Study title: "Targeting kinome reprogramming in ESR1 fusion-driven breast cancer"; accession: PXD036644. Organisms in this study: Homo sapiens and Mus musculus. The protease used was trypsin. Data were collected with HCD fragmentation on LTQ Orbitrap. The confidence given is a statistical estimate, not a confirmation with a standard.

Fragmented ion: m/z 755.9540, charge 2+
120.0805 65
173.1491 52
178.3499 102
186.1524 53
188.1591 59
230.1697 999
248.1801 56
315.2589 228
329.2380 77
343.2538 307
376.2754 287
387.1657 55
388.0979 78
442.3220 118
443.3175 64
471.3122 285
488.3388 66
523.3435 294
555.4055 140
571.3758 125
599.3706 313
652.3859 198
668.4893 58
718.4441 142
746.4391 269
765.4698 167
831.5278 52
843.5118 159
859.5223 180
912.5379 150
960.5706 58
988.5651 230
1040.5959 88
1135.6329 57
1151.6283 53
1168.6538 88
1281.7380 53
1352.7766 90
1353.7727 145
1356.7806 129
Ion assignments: 376.2754 = y1 +K[+229.1629], 523.3435 = y2 +F, 652.3859 = y3 +E, 765.4698 = y4 +L, 912.5379 = y5 +F, 1040.5959 = y6 +Q, 1168.6538 = y7 +Q, 343.2538 = b1 +[+229.1629]-L, 471.3122 = b2 +Q, 599.3706 = b3 +Q, 746.4391 = b4 +F, 859.5223 = b5 +L, 988.5651 = b6 +E, 1135.6329 = b7 +F, 1151.6283 = y7-NH3, 315.2589 = a1, 443.3175 = a2, 571.3758 = a3, 718.4441 = a4, 831.5278 = a5, 960.5706 = a6, 120.0805 = immonium F, 230.1697 = tag ion
Proposed peptides:
1) [+229.1629]-LQQFLEFK[+229.1629] - 0.99
Modifications: a TMT 6/10/11-plex tag on the N-terminus and a TMT 6/10/11-plex tag on K8
Molecular formula: C67[13C]8H117N13[15N]2O17
Theoretical neutral mass: 1509.8961 Da
Mass error: -1.8 ppm
Matched intensity: 76%
Backbone bonds with an ion: 7 of 7
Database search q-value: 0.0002
Measured neutral mass: 1509.893 Da